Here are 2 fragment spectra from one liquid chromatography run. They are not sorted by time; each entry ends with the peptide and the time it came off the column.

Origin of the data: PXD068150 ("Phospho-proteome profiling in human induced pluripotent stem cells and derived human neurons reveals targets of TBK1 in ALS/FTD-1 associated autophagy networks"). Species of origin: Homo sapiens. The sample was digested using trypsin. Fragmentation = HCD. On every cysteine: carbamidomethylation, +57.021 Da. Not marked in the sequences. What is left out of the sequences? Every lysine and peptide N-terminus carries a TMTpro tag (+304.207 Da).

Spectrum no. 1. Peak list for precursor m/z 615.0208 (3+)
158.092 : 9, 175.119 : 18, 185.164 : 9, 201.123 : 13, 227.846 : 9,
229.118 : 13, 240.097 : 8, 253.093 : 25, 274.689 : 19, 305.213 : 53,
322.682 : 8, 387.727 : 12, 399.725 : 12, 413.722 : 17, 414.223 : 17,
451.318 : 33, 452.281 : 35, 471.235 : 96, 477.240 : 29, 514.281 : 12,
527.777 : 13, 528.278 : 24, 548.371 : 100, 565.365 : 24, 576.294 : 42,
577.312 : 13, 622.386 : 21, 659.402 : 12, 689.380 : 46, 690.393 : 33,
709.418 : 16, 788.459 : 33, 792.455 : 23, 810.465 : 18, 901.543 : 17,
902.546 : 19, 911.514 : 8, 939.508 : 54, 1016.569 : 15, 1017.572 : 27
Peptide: FLGSTEVEQPK
Probability: 99%
Annotation: 201.12 internal EV-CO, 229.12 internal EV, 274.69 y2^2+, 305.21 intact tag, 451.32 y1, 452.28 b1, 548.37 y2, 565.37 b2, 622.39 b3, 659.40 y3-NH3, 709.42 b4, 792.46 b5-H2O, 810.47 b5, 911.51 a6, 939.51 b6
Retention time: 144.6 min

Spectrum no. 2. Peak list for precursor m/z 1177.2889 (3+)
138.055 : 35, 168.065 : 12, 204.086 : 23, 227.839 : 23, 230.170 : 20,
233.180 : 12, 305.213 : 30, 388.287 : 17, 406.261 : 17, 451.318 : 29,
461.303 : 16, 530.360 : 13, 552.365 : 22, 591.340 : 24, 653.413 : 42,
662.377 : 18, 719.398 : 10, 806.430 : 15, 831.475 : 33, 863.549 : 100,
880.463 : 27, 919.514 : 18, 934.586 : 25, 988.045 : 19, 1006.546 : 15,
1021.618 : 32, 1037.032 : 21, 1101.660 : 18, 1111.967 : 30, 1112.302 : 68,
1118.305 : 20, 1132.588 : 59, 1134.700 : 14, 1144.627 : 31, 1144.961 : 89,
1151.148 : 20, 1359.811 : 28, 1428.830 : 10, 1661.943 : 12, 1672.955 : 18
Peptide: TGQAGSLSGS[Phospho]PKPFS[Phospho]PQLSAPITTK
Probability: 98%
Annotation: 305.21 intact tag, 406.26 b1, 451.32 y1, 530.36 internal PK, 552.37 y2, 591.34 b3, 653.41 y3, 662.38 b4, 719.40 b5, 806.43 b6, 831.48 b12-H3PO4^2+, 863.55 y5, 880.46 b12^2+, 919.51 b7, 934.59 y6, 1006.55 b8, 1021.62 y7, 1037.03 b15-H3PO4^2+, 1101.66 y15-H3PO4^2+, 1132.59 b10-H3PO4, 1134.70 y8, 1144.63 prec-H3PO4^3+, 1144.96 prec-H3PO4^3+ isotope, 1359.81 y10, 1428.83 y11-H3PO4, 1661.94 b12-H3PO4, 1672.96 y13-H3PO4
Retention time: 180.5 min